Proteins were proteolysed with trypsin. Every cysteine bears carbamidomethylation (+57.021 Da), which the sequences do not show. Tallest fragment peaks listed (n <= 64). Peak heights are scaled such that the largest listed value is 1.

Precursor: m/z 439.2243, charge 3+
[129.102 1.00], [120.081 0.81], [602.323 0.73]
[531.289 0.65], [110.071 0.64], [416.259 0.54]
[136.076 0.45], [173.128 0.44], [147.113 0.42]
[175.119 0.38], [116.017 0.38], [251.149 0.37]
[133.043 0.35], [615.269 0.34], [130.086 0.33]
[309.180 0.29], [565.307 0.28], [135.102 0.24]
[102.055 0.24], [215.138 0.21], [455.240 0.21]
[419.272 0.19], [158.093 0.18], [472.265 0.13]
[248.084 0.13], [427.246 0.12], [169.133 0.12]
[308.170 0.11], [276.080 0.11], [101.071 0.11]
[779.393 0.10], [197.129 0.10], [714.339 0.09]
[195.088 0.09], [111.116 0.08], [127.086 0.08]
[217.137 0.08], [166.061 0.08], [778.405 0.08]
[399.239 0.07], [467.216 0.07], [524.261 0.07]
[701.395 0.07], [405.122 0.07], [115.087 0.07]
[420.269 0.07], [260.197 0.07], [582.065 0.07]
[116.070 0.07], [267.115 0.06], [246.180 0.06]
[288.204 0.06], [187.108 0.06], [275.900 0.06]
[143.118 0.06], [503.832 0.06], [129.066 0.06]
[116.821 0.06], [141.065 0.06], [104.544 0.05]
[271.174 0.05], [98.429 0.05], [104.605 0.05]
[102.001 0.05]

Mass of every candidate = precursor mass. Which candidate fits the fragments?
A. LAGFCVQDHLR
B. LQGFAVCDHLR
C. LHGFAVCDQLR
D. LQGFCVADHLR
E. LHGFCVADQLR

Option E.

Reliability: firm
Interpreted peaks:
101.071 → immonium Q
110.071 → immonium H
120.081 → immonium F
133.043 → immonium C(cam)
158.093 → y1-NH3
175.119 → y1
195.088 → internal HG
251.149 → b2
271.174 → y2-NH3
288.204 → y2
308.170 → b3
399.239 → y3-NH3
416.259 → y3
427.246 → a4
455.240 → b4
524.261 → y9-H2O++
531.289 → y4
602.323 → y5
615.269 → b5
701.395 → y6
714.339 → b6